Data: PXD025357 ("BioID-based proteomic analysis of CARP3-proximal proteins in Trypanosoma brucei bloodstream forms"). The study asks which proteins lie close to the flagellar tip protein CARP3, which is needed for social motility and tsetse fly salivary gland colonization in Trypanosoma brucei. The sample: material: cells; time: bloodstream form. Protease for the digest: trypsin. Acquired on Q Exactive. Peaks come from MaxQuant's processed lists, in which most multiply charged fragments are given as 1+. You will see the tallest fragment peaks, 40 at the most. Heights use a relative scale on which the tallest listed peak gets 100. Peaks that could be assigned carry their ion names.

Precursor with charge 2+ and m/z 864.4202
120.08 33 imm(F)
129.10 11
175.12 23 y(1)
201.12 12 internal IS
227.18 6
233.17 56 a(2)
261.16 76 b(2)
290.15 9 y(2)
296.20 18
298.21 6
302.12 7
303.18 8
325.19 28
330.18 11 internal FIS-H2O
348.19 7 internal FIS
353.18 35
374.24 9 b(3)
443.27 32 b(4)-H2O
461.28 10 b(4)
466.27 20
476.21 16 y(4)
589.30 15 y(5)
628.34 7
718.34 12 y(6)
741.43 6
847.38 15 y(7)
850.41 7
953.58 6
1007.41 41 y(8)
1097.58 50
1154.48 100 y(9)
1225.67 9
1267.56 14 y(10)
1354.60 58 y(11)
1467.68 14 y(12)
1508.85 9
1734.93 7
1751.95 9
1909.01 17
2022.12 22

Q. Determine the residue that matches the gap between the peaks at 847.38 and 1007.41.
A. Delta = 160.03; match: cysteine (C) with carbamidomethylation (residue mass 160.03).

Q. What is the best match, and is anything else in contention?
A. LFISIFC[+57.0215]EELGEDR
P(correct): 0.99
Other candidates: -

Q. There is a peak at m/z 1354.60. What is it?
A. Assignment for m/z 1354.60: y(11), i.e. the last 11 residues (SIFCEELGEDR), charge 1+.